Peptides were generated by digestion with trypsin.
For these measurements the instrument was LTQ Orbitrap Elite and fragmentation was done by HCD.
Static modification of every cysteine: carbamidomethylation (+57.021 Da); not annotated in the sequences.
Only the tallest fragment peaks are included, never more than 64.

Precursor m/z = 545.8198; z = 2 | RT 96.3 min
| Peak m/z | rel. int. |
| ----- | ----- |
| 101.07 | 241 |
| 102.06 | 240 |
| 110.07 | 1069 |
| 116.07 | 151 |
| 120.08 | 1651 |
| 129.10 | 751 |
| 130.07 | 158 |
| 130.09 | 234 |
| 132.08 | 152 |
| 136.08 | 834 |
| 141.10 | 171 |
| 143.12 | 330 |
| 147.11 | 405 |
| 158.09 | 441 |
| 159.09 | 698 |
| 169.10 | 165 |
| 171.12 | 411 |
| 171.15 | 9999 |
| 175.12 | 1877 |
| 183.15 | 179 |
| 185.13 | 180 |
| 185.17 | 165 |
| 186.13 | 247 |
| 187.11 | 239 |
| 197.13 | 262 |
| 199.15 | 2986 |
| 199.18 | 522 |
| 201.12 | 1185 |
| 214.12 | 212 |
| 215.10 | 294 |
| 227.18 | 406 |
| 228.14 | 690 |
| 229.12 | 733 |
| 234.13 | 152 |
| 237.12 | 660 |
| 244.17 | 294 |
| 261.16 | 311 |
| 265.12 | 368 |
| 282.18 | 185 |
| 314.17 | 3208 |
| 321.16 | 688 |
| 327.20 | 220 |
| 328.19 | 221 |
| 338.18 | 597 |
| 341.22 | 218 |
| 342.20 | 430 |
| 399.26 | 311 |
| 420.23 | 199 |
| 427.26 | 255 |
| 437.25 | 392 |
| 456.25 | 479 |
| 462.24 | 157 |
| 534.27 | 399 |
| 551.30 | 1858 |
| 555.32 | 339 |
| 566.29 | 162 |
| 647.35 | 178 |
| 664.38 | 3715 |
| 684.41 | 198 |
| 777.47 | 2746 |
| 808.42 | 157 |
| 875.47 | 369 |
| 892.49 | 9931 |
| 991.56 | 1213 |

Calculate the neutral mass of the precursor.
Evaluating 2 × (m/z − 1.00728) gives 1089.625 Da.

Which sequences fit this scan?
VVDILNVYR
Match probability: 0.99
Other possibilities: n/a

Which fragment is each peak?
* 136.08 = imm Y
* 158.09 = y1-17
* 171.15 = a2
* 175.12 = y1
* 186.13 = internal NV-28
* 187.11 = internal VD-28
* 199.15 = b2
* 199.18 = internal IL-28
* 201.12 = internal DI-28
* 214.12 = internal NV
* 215.10 = internal VD
* 227.18 = internal IL
* 228.14 = internal LN
* 229.12 = internal DI
* 314.17 = b3
* 321.16 = y2-17
* 327.20 = internal LNV
* 328.19 = internal VDI
* 338.18 = y2
* 341.22 = internal ILN
* 342.20 = internal DIL
* 399.26 = a4
* 420.23 = y3-17
* 427.26 = b4
* 437.25 = y3
* 456.25 = internal DILN
* 534.27 = y4-17
* 551.30 = y4
* 647.35 = y5-17
* 664.38 = y5
* 777.47 = y6
* 875.47 = y7-17
* 892.49 = y7
* 991.56 = y8